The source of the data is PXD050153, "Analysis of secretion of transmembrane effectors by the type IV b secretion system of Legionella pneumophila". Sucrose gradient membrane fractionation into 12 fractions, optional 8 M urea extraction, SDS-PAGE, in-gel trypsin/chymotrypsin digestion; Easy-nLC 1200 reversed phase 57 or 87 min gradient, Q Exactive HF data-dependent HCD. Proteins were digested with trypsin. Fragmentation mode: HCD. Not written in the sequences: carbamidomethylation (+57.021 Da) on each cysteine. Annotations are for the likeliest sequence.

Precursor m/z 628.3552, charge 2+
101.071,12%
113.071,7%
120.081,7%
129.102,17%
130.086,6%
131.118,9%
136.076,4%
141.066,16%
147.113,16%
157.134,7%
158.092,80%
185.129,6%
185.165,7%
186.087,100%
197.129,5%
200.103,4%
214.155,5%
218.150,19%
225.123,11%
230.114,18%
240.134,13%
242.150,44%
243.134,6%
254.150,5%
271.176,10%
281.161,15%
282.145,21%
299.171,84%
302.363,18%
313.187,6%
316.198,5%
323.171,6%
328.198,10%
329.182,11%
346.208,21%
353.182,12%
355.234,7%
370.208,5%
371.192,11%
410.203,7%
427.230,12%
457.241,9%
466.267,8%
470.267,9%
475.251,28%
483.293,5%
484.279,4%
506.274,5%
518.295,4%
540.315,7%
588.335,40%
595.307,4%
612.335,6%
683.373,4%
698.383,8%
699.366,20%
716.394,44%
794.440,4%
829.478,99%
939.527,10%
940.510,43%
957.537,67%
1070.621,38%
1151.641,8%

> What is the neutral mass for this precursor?
Mass (neutral) 1254.696 Da, computed as (m/z − 1.00728) × 2.

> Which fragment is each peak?
  147.113 y1
  218.150 y2
  346.208 y3
  475.251 y4
  588.335 y5
  716.394 y6
  829.478 y7
  957.537 y8
  1070.621 y9
  186.087 b2
  299.171 b3
  427.230 b4
  540.315 b5
  129.102 y1-H2O
  130.086 y1-NH3
  328.198 y3-H2O
  329.182 y3-NH3
  457.241 y4-H2O
  698.383 y6-H2O
  699.366 y6-NH3
  939.527 y8-H2O
  940.510 y8-NH3
  470.267 y8-H2O^2+
  281.161 b3-H2O
  282.145 b3-NH3
  410.203 b4-NH3
  158.092 a2
  271.176 a3
  157.134 internal-AL-CO
  185.129 internal-AL
  200.103 internal-QA
  214.155 internal-LQ-CO
  225.123 internal-LE-H2O
  242.150 internal-LQ
  243.134 internal-LE
  313.187 internal-ALQ
  353.182 internal-QLE-H2O
  355.234 internal-LQL
  370.208 internal-QLQ
  371.192 internal-QLE
  483.293 internal-LQLQ
  484.279 internal-LQLE
  101.071 Q immonium

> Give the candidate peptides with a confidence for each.
* NALQLQLEQAK, near certain, 99%

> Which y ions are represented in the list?
y1, y2, y3, y4, y5, y6, y7, y8 and y9.

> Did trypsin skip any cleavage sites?
No.